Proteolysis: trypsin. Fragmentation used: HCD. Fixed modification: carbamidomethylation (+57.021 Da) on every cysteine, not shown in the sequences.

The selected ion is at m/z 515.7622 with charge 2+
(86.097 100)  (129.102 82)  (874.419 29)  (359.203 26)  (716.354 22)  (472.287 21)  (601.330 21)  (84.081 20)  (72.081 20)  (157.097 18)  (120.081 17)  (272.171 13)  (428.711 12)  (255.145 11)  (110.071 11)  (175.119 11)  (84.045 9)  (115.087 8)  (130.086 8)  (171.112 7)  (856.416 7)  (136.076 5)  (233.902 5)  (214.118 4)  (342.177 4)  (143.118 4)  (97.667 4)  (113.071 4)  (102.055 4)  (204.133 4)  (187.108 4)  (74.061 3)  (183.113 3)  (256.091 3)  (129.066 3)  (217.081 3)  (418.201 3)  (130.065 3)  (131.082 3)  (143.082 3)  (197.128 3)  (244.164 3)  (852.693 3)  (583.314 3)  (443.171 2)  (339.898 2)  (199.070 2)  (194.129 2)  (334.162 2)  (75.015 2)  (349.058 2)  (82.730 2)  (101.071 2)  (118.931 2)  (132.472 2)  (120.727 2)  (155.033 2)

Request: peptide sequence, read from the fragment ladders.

Precursor: m/z 515.7622; charge: 2+; neutral mass: 1029.510 Da.

From a start of water plus a proton (19.018), the y ions read from the C-terminal end:
y1 175.119: +156.101 = R
y2 272.171: +97.052 = P
y3 359.203: +87.032 = S
y4 472.287: +113.084 = L/I
y5 601.330: +129.043 = E
y6 716.354: +115.024 = D
y8 874.419: +158.065 = possibly A + S, or G + T (order not shown)
From the last y ion to the whole peptide (MH+): 156.10 = possibly R, or G + V (order not shown)

b series | from N-terminus | start H+ (1.007):
b? 157.097: +156.090 = possibly R, or G + V (order not shown)
b? 214.118: +57.021 = G

Across the two ladders, b 214.118 to the complement of y 716.354: 101.05 = T

These steps get as far as [156.090 Da]GTDELSPR, leaving the gaps open. Each L may be isoleucine.

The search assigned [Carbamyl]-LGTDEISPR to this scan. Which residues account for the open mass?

[Carbamyl]-L weighs 156.090, for the gap of 156.090.
Total: 1029.509 Da calculated, 1029.510 Da from the precursor.

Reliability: near certain
Ions assigned:
  86.097 imm(L/I)
  129.102 a1
  874.419 y8
  359.203 y3
  716.354 y6
  472.287 y4
  601.330 y5
  157.097 b1
  272.171 y2
  428.711 y8-H2O++
  255.145 y2-NH3
  175.119 y1
  84.045 imm(E-H2O)
  214.118 b2
  342.177 y3-NH3
  102.055 imm(E)
  74.061 imm(T)
  217.081 int TD
  583.314 y5-H2O
  199.070 int TD-H2O